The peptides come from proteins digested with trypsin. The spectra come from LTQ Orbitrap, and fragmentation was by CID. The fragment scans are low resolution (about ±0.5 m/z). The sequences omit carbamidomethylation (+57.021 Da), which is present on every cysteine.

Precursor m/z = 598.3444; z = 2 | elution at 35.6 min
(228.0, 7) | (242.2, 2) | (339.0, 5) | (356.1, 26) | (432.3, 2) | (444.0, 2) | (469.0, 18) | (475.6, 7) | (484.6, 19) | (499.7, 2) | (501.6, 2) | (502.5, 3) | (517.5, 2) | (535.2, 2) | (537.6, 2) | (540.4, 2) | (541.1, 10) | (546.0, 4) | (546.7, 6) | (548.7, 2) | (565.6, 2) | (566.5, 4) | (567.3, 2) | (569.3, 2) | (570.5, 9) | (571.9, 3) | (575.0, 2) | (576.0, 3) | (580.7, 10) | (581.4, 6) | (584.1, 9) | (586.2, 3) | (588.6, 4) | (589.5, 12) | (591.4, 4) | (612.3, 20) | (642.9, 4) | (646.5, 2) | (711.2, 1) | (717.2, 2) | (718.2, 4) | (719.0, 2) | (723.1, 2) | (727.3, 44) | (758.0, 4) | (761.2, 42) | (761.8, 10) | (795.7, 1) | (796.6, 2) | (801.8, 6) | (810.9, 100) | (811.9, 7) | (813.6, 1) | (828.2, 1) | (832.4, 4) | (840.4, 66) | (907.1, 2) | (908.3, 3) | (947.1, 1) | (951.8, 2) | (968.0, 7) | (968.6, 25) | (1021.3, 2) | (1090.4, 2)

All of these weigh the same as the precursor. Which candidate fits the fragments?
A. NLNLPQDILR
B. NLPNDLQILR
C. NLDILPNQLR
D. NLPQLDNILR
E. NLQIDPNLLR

E, NLQIDPNLLR.

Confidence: confident
Assigned peaks: 228.0 b2, 339.0 b3-NH3, 356.1 b3, 469.0 b4, 484.6 y8²⁺, 541.1 y9²⁺, 584.1 b5, 589.5 prec-H2O²⁺, 612.3 y5, 727.3 y6, 840.4 y7, 908.3 b8, 968.6 y8